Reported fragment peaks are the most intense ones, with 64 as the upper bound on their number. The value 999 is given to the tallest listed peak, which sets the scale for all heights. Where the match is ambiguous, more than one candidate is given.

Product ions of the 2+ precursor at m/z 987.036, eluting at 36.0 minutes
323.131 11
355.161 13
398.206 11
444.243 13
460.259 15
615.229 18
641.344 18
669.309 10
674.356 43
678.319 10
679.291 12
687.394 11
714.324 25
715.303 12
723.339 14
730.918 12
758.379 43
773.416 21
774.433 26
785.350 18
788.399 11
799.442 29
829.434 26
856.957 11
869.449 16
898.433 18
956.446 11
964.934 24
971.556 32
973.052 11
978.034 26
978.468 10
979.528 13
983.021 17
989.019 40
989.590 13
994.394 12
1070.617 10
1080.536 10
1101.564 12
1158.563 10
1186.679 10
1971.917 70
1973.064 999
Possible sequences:
  FIDHKFDVVVVGAGGSGLR - 90%
Explained intensity: 13%; Cleavages seen: 10 of 18; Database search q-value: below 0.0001; Species: Caulobacter vibrioides
Fragment ions:
641.34	b5
674.36	y8
730.92	y15++
773.42	y9
788.40	b6
799.44	y16++
856.96	y17++
971.56	y11
978.03	prec-H2O++
1070.62	y12
1101.56	b9

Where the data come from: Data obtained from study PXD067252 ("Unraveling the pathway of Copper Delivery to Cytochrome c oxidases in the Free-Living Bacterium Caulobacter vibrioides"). Species: Caulobacter vibrioides NA1000. The sample: strain: NA1000; material: whole cells. The proteins were cleaved with trypsin. Mass spectrometer: timsTOF Pro.